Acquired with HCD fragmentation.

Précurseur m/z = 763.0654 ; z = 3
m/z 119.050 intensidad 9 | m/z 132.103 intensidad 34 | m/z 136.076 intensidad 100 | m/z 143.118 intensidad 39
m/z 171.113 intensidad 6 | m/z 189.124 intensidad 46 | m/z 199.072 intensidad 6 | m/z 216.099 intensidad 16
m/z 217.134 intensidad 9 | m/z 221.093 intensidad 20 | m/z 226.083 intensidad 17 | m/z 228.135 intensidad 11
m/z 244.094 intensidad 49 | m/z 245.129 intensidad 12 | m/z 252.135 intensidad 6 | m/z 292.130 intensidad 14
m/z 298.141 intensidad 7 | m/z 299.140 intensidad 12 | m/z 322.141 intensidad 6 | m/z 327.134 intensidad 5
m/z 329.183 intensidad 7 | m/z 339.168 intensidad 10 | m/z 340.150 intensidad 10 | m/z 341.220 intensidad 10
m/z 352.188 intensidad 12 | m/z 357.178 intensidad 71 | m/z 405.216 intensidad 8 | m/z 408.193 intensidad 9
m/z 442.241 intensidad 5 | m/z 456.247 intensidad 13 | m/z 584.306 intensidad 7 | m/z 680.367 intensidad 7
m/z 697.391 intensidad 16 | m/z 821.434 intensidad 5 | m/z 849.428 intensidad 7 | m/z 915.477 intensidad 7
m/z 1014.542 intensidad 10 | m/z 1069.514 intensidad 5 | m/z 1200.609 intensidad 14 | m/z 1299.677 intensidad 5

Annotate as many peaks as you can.
132.103 → y(1)
189.124 → y(2)
352.188 → y(3)
915.477 → y(7)
1014.542 → y(8)
1200.609 → y(10)
1299.677 → y(11)
244.094 → b(2)
357.178 → b(3)
456.247 → b(4)
584.306 → b(5)
697.391 → b(6)
171.113 → y(2)-H2O
226.083 → b(2)-H2O
339.168 → b(3)-H2O
340.150 → b(3)-NH3
680.367 → b(6)-NH3
216.099 → a(2)
329.183 → a(3)
217.134 → internal PF-CO
221.093 → internal YG
228.135 → internal VQ
245.129 → internal PF
292.130 → internal YQ
299.140 → internal YY-CO
327.134 → internal YY
341.220 → internal LVQ
405.216 → internal QLY
408.193 → internal PFY
442.241 → internal GEVR
136.076 → immonium Y

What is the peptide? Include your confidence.
NELVQLYQVGEVRPFYYGL [secure, 99%]

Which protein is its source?
Beta-1,4-glucuronyltransferase 1 (B4GAT1, O43505), residues 273 to 291.